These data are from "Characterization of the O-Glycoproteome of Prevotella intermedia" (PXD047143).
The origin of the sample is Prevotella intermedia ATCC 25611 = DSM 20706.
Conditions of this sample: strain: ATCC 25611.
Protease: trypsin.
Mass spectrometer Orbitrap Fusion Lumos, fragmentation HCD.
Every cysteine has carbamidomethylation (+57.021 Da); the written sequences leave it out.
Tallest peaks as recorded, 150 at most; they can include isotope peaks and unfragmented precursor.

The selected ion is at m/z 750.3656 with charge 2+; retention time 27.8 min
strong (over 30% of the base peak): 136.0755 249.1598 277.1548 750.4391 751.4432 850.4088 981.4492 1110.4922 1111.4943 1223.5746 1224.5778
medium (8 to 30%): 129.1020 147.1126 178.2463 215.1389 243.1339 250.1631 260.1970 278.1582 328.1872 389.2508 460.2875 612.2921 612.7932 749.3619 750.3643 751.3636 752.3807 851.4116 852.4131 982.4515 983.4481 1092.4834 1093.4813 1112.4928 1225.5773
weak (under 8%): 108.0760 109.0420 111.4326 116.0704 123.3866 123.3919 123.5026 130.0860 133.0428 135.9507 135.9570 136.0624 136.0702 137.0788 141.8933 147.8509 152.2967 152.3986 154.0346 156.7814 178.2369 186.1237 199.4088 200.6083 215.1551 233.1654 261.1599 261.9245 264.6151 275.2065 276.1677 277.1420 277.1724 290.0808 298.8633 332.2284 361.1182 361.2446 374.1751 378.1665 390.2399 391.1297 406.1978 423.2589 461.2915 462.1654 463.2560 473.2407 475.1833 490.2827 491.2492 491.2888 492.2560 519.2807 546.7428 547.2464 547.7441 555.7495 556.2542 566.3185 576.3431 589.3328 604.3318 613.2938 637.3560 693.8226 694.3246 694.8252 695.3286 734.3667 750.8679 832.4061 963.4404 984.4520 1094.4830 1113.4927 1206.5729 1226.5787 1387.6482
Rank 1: LYIEMTCEAGGKK [very strong]
Theoretical neutral mass: 1498.7160 Da; Mass error: +0.4 ppm; Intensity explained: 72%; Cleavages seen: 11 of 12; Neutral mass: 1498.717 Da; Residues the ladder does not order: T6-C7
Marked peaks: 129.1020 y1-H2O, 130.0860 y1-NH3, 133.0428 Imm-C(cam), 136.0755 Imm-Y, 137.0788 Imm-Y iso1, 147.1126 y1, 186.1237 internal GK, 215.1389 internal IE-CO, 243.1339 internal IE, 249.1598 a2, 250.1631 a2 iso1, 275.2065 y2, 277.1548 b2, 278.1582 b2 iso1, 290.0808 internal CE, 332.2284 y3, 361.1182 internal CEA, 374.1751 internal IEM, 389.2508 y4, 390.2399 b3, 391.1297 internal TCE, 406.1978 internal YIE, 460.2875 y5, 461.2915 y5 iso1, 462.1654 internal TCEA, 491.2888 a4, 519.2807 b4, 546.7428 y10-H2O(2+), 555.7495 y10(2+), 556.2542 y10(2+) iso1, 589.3328 y6, 612.2921 y11(2+), 612.7932 y11(2+) iso1, 613.2938 y11(2+) iso2, 693.8226 y12(2+), 694.3246 y12(2+) iso1, 694.8252 y12(2+) iso2, 695.3286 y12(2+) iso3, 750.3643 prec(2+), 750.8679 prec(2+) iso1, 832.4061 y8-H2O, 850.4088 y8, 851.4116 y8 iso1, 852.4131 y8 iso2, 963.4404 y9-H2O, 981.4492 y9, 982.4515 y9 iso1, 983.4481 y9 iso2, 984.4520 y9 iso3, 1092.4834 y10-H2O, 1093.4813 y10-H2O iso1, 1094.4830 y10-H2O iso2, 1110.4922 y10, 1111.4943 y10 iso1, 1112.4928 y10 iso2, 1113.4927 y10 iso3, 1223.5746 y11, 1224.5778 y11 iso1, 1225.5773 y11 iso2, 1226.5787 y11 iso3